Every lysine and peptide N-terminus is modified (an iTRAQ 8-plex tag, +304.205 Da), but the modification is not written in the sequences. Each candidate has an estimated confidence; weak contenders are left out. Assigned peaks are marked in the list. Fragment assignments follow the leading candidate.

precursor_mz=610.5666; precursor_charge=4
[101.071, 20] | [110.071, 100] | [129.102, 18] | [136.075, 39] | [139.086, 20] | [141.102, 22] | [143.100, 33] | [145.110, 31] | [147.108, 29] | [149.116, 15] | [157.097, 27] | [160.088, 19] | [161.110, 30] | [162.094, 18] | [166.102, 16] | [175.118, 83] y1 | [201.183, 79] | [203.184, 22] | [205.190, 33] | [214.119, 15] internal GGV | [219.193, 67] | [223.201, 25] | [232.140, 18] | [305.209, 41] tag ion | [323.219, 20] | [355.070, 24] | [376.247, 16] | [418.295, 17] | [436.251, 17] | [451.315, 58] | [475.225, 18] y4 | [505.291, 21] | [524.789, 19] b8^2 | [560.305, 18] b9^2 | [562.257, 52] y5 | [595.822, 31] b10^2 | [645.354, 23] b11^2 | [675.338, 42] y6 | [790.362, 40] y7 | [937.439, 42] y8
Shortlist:
  RGTGGVDTAAVGGVFDISNADR	90%
Mods: only the fixed ones; Formula: C95[13C]7H167N32[15N]O36; Theoretical neutral mass: 2438.2457 Da; Mass error: -3.4 ppm; Share of listed intensity explained: 33%; Backbone bonds with an ion: 10 of 21; Precursor neutral mass: 2438.237 Da

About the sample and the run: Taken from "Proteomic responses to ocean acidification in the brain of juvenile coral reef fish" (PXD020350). Material from Acanthochromis polyacanthus was analysed. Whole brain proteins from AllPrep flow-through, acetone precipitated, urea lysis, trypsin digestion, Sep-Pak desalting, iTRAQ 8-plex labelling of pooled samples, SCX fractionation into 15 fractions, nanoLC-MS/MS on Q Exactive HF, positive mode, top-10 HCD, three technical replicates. Sample conditions: material: whole brain; time: juvenile, 5 weeks old; extract: protein, tryptic peptides, SCX fractionated; mixed channels: control and elevated CO2 (short-term, long-term, inter-generational) for sensitive and tolerant parental phenotypes. The digesting enzyme was trypsin. Recorded on Q Exactive HF.